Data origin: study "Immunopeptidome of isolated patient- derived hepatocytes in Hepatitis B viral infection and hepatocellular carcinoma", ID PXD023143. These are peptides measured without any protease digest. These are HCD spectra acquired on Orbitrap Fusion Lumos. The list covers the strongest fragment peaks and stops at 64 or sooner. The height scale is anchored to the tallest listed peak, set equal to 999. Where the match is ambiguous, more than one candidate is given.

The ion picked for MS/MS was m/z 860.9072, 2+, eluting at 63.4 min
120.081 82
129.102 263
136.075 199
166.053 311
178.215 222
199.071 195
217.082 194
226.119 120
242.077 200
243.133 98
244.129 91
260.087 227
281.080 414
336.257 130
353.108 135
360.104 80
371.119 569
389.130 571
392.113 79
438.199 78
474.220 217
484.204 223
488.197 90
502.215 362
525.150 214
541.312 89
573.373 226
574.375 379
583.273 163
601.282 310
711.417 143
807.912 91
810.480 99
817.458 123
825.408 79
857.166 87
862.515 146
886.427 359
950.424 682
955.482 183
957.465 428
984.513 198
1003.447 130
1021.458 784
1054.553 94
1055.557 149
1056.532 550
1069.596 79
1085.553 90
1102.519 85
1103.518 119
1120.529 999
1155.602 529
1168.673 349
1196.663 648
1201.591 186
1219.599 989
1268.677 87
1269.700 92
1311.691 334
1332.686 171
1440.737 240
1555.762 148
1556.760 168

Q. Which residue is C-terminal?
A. It is methionine (M).

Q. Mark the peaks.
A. 166.053 [y1 +M(ox)], 281.080 [y2 +D], 525.150 [y4 +DE], 950.424 [y8], 1021.458 [y9 +A], 1120.529 [y10 +V], 1219.599 [y11 +V], 1332.686 [y12 +I], 260.087 [b3 +DGS], 389.130 [b4 +E], 502.215 [b5 +I], 601.282 [b6 +V], 984.513 [b10], 1196.663 [b12 +LV], 1311.691 [b13 +D], 1440.737 [b14 +E], 1555.762 [b15 +D], 217.082 [y2-64], 392.113 [y3-18], 886.427 [y8-64], 957.465 [y9-64], 1003.447 [y9-18], 1056.532 [y10-64], 1102.519 [y10-18], 1155.602 [y11-64], 1201.591 [y11-18], 1268.677 [y12-64], 242.077 [b3-18], 371.119 [b4-18], 484.204 [b5-18], 583.273 [b6-18], 474.220 [a5], 1168.673 [a12], 243.133 [internal EI], 360.104 [internal DED], 1556.760 [b15 isotope]

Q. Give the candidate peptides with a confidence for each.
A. DGSEIVVAGRLVDEDM(ox)
Chance of being right: 99%

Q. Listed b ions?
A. b3, b4, b5, b6, b10, b12, b13, b14 and b15.

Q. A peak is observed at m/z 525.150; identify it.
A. The peak at m/z 525.150 belongs to y4, i.e. the last 4 residues (DEDM), charge 1+.

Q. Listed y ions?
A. y1, y2, y4, y8, y9, y10, y11 and y12.

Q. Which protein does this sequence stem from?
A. Inter-alpha-trypsin inhibitor heavy chain H3 (ITIH3, Q06033), residues 497 to 512.